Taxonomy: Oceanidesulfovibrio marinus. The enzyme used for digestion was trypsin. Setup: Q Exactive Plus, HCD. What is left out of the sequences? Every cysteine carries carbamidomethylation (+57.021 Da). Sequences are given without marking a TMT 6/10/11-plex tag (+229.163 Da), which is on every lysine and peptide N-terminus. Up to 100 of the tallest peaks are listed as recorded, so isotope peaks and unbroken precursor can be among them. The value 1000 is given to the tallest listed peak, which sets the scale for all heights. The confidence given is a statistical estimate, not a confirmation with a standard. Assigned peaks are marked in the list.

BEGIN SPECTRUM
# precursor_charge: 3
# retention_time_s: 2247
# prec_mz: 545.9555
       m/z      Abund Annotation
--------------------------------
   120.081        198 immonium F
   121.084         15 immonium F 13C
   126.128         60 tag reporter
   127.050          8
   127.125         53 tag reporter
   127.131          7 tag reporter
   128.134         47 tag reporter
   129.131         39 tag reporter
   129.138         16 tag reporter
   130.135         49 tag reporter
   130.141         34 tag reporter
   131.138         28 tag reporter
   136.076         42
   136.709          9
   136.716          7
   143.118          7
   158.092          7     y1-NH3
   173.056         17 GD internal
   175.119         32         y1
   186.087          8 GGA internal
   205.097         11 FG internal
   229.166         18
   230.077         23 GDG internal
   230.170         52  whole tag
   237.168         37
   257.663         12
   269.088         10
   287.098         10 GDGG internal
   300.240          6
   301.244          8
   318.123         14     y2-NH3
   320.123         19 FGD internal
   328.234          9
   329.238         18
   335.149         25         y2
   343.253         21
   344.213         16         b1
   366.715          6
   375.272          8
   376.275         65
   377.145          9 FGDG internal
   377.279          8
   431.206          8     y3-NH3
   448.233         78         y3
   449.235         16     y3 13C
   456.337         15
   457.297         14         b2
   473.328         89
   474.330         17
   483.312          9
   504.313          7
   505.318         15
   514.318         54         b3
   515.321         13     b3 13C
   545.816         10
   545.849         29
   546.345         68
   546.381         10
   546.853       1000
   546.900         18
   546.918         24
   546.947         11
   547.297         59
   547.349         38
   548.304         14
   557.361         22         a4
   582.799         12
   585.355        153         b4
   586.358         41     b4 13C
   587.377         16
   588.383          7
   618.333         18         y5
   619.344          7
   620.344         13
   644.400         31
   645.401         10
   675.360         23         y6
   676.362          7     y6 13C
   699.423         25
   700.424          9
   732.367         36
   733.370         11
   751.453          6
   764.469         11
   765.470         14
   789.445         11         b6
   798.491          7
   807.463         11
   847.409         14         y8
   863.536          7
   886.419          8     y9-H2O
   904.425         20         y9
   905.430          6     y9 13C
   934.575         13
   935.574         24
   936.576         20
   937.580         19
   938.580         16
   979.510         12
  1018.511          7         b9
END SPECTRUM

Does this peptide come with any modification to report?
No, none.

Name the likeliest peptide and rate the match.
NLGAFGDGGAVLCR
Match probability: 99%
Lower-ranked matches: nothing close
Likely also present: IIMGYGDNAPK (3+, m/z 546.31): y1 376.275, b2 456.337, y2 473.328, b3 587.377, b4 644.400, b5 807.463, b7 979.510